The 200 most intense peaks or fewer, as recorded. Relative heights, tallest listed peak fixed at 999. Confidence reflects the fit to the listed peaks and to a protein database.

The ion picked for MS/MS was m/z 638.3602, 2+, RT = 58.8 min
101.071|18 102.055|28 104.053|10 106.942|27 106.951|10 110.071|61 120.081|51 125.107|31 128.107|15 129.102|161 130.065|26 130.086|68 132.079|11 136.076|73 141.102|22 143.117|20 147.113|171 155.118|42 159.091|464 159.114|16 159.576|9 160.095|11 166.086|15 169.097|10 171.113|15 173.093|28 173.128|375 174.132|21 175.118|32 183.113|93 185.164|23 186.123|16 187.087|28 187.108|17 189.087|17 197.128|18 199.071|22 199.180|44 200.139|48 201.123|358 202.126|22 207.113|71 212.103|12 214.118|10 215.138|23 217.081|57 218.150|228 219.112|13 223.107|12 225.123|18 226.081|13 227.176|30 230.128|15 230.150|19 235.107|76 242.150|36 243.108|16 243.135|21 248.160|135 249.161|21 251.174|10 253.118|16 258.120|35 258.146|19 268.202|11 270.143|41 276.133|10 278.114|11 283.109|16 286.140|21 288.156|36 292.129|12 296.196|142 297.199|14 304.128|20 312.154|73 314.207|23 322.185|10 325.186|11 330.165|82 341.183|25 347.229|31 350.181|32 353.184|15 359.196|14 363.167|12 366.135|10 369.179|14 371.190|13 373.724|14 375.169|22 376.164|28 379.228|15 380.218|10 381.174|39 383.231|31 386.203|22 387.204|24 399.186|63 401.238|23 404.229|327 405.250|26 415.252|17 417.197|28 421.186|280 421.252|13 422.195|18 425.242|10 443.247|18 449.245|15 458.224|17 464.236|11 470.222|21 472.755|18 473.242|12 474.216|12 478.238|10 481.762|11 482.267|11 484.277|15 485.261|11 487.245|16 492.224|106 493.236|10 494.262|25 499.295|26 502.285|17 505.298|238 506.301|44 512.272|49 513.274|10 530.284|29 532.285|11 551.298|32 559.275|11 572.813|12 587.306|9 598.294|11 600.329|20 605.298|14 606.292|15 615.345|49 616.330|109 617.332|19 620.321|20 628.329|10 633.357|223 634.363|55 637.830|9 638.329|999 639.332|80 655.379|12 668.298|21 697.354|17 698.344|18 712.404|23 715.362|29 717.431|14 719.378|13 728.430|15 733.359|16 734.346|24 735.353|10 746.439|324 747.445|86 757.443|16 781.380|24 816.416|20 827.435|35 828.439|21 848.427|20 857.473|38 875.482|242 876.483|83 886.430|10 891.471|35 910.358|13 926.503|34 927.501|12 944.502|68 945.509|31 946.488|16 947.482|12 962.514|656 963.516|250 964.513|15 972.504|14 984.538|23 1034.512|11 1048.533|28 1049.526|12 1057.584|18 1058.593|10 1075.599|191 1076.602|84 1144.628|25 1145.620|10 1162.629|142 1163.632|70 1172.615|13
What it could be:
- LSLSEIQTGVTK (confidence 99%)
Calculated monoisotopic mass: 1274.7082 Da
Precursor mass error: -1.8 ppm
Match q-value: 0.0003
Protein match: Chaperone protein DnaJ (dnaJ, D8DYR3)
Protein positions: 129-140
Taxon: Segatella baroniae
Assigned peaks:
| m/z | ion |
|---|---|
| 101.071 | immonium Q |
| 102.055 | immonium E |
| 129.102 | y1-H2O |
| 130.086 | y1-NH3 |
| 147.113 | y1 |
| 173.128 | a2 |
| 174.132 | a2 M+1 |
| 183.113 | b2-H2O |
| 189.087 | internal SE-CO |
| 199.071 | internal SE-H2O |
| 201.123 | b2 |
| 202.126 | b2 M+1 |
| 215.138 | internal EI-CO |
| 217.081 | internal SE |
| 225.123 | internal EI-H2O |
| 230.150 | y2-H2O |
| 242.150 | internal IQ |
| 243.135 | internal EI |
| 248.160 | y2 |
| 249.161 | y2 M+1 |
| 258.146 | internal TGV |
| 270.143 | internal SLS-H2O |
| 288.156 | internal SLS |
| 296.196 | b3-H2O |
| 297.199 | b3-H2O M+1 |
| 312.154 | internal LSE-H2O |
| 314.207 | b3 |
| 330.165 | internal LSE |
| 347.229 | y3 |
| 353.184 | internal EIQ-H2O |
| 371.190 | internal EIQ |
| 373.724 | y7²⁺ |
| 383.231 | b4-H2O |
| 386.203 | internal QTGV |
| 401.238 | b4 |
| 417.197 | internal SLSE |
| 443.247 | internal LSEI |
| 458.224 | internal SEIQ |
| 472.755 | y9-H2O²⁺ |
| 473.242 | y9-NH3²⁺ |
| 481.762 | y9²⁺ |
| 482.267 | y9²⁺ M+1 |
| 502.285 | a5 |
| 505.298 | y5 |
| 506.301 | y5 M+1 |
| 512.272 | b5-H2O |
| 513.274 | b5-H2O M+1 |
| 530.284 | b5 |
| 572.813 | y11-H2O²⁺ |
| 615.345 | y6-H2O |
| 616.330 | y6-NH3 |
| 617.332 | y6-NH3 M+1 |
| 633.357 | y6 |
| 634.363 | y6 M+1 |
| 728.430 | y7-H2O |
| 746.439 | y7 |
| 747.445 | y7 M+1 |
| 857.473 | y8-H2O |
| 875.482 | y8 |
| 876.483 | y8 M+1 |
| 944.502 | y9-H2O |
| 945.509 | y9-H2O M+1 |
| 962.514 | y9 |
| 963.516 | y9 M+1 |
| 964.513 | y9 M+2 |
| 1057.584 | y10-H2O |
| 1058.593 | y10-H2O M+1 |
| 1075.599 | y10 |
| 1076.602 | y10 M+1 |
| 1144.628 | y11-H2O |
| 1162.629 | y11 |
| 1163.632 | y11 M+1 |

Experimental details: The origin of the sample is Segatella baroniae B14. Experimental condition: strain: B14; material: cells; medium: M2-B. Proteins were cut into peptides with trypsin. Spectra from Q Exactive HF, fragmentation method HCD.